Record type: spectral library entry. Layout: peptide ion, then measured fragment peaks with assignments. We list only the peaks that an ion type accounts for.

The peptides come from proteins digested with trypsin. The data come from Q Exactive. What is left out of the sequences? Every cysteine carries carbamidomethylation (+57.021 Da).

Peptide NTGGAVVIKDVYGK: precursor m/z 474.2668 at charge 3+
> 129.103 | 9999 (y1-H2O+)
> 130.087 | 2827 (y1-NH3+)
> 136.076 | 7577 (immonium Y)
> 147.113 | 3515 (y1+)
> 186.088 | 2037 (internal GGA)
> 186.124 | 1089 (y2-H2O+)
> 187.108 | 798 (y2-NH3+)
> 204.135 | 3161 (y2+)
> 216.098 | 1573 (b2+)
> 228.136 | 2130 (internal GAV)
> 285.157 | 1076 (internal GGAV)
> 367.198 | 3244 (y3+)
> 581.295 | 2746 (y5+)
> 709.388 | 2817 (y6+)
> 822.466 | 2352 (y7+)
> 921.543 | 2829 (y8+)
Confidence: almost certain

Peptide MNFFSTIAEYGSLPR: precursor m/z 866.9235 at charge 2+
> 102.055 | 1377 (immonium E)
> 104.053 | 4754 (immonium M)
> 112.086 | 1371 (immonium R-NH3)
> 120.081 | 9575 (immonium F)
> 136.076 | 5131 (immonium Y)
> 175.119 | 4648 (y1+)
> 246.091 | 9210 (b2+)
> 255.146 | 1390 (y2-NH3+)
> 272.172 | 1849 (y2+)
> 298.175 | 1575 (internal SLP)
> 692.370 | 1756 (y6+)
> 821.410 | 1642 (y7+)
> 892.447 | 5894 (y8+)
> 1005.536 | 2364 (y9+)
> 1106.566 | 2364 (y10+)
> 1193.597 | 9999 (y11+)
> 1340.689 | 2814 (y12+)
Confidence: almost certain